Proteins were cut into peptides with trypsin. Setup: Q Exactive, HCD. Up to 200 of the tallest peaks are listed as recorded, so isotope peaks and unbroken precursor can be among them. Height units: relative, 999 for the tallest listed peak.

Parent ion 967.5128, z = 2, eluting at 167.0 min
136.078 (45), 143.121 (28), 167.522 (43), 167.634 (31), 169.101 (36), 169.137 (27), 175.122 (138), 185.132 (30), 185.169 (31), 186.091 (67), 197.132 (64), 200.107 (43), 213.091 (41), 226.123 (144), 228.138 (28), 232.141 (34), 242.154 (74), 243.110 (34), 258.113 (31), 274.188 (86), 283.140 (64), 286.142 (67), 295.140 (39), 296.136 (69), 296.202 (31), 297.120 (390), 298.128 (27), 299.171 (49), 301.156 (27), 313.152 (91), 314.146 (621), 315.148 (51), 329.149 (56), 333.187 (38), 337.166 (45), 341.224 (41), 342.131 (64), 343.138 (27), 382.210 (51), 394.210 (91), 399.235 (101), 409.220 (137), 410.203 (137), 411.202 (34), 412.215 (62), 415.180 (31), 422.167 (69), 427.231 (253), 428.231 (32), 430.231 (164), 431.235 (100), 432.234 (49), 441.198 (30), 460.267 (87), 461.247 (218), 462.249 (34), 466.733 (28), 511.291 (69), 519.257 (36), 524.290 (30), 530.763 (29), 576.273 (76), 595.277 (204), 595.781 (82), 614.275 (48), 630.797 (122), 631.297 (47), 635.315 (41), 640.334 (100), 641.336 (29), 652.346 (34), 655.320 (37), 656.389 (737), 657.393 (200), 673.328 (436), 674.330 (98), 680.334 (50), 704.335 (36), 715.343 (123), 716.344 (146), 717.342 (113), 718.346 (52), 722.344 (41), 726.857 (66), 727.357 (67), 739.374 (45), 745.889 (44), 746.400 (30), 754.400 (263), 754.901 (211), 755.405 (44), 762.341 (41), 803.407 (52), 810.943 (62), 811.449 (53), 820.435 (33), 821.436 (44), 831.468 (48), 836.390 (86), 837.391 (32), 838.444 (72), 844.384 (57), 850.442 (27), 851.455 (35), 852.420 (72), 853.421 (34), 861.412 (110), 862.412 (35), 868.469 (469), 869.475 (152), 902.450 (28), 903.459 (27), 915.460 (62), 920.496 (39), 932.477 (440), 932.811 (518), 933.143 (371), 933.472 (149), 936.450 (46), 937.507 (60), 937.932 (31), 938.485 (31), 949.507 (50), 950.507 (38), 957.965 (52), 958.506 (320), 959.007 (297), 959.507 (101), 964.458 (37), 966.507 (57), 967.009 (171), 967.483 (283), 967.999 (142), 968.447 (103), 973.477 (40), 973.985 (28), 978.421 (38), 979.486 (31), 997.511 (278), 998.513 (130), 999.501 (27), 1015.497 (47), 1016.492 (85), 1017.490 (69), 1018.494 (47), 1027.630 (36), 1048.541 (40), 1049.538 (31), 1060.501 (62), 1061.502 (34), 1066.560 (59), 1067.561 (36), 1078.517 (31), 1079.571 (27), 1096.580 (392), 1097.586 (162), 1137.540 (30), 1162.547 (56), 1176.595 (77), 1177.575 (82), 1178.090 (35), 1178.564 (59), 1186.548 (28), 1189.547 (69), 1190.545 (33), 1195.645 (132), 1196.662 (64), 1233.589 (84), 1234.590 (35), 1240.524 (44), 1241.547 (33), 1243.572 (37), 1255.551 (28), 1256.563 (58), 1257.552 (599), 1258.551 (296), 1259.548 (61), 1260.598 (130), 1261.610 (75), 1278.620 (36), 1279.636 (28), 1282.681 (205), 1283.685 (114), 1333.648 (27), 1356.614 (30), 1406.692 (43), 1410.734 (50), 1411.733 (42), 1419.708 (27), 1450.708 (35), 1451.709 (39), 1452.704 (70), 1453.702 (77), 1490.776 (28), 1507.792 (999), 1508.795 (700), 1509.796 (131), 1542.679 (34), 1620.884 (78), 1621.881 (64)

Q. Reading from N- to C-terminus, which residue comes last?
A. That is arginine (R).

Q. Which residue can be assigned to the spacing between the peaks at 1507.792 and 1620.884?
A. The separation is 113.092, consistent with leucine or isoleucine (L/I) at residue mass 113.084.

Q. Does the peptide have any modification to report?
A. No modification to report.

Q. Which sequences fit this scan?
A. {"QGQLPQSVVEPDPVWVR": "99%"}

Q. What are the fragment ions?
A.
274.188 y2
460.267 y3
656.389 y5
868.469 y7
997.511 y8
1096.580 y9
1195.645 y10
1282.681 y11
1410.734 y12
1507.792 y13
754.400 y13^2
1620.884 y14
810.943 y14^2
314.146 b3
427.231 b4
652.346 b6
739.374 b7
838.444 b8
937.507 b9
1066.560 b10
1490.776 y13-NH3
745.889 y13-NH3^2
296.136 b3-H2O
297.120 b3-NH3
409.220 b4-H2O
410.203 b4-NH3
635.315 b6-NH3
722.344 b7-NH3
820.435 b8-H2O
1048.541 b10-H2O
399.235 a4
958.506 precursor-H2O^2
295.140 int PQS-H2O
299.171 int GQL
313.152 int PQS
342.131 int EPD
441.198 int VEPD
511.291 int PQSVV
640.334 int PQSVVE
315.148 b3 isotope
343.138 int EPD isotope
428.231 b4 isotope
641.336 int PQSVVE isotope
657.393 y5 isotope
754.901 y13^2 isotope
755.405 y13^2 2nd isotope
811.449 y14^2 isotope
869.475 y7 isotope
959.007 precursor-H2O^2 isotope
959.507 precursor-H2O^2 2nd isotope
998.513 y8 isotope
1049.538 b10-H2O isotope
1067.561 b10 isotope
1097.586 y9 isotope
1283.685 y11 isotope
1411.733 y12 isotope
1508.795 y13 isotope
1509.796 y13 2nd isotope
1621.881 y14 isotope

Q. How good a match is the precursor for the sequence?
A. By calculation the m/z is 967.5102, which means an error of +2.7 ppm.

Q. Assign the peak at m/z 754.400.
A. The signal at m/z 754.400 corresponds to y13^2, namely the last 13 residues (PQSVVEPDPVWVR), charge 2+.

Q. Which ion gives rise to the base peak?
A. m/z 1507.792 is identified as y13, representing the last 13 residues (PQSVVEPDPVWVR), charge 1+.

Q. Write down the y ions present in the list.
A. y2, y3, y5, y7, y8, y9, y10, y11, y12, y13 and y14.